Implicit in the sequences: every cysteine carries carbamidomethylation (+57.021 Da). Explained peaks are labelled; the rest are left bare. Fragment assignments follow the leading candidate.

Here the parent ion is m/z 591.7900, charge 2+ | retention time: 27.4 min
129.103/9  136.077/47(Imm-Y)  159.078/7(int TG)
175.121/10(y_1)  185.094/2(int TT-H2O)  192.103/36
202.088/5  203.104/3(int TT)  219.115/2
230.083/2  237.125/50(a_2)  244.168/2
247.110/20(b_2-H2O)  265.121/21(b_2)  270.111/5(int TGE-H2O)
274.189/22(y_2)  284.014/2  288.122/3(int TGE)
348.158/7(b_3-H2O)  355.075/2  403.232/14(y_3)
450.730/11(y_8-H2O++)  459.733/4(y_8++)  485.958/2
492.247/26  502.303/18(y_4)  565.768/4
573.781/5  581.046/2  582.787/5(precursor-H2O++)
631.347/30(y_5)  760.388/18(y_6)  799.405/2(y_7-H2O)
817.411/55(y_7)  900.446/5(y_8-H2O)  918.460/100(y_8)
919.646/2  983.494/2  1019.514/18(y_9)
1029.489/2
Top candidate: YTTGEEVEVR - 99%
Modifications: none
Molecular formula: C50H79N13O20
Monoisotopic mass: 1181.5564 Da
Share of listed intensity explained: 82%
Bonds covered: 9 of 9
Protein match: ATP-dependent RNA helicase SUPV3L1, mitochondrial (SUPV3L1, Q8IYB8)
Species: Homo sapiens
Measured neutral mass: 1181.565 Da
Residues whose order the peaks leave open: none

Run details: The sample was prepared from Homo sapiens. Fragmentation: HCD.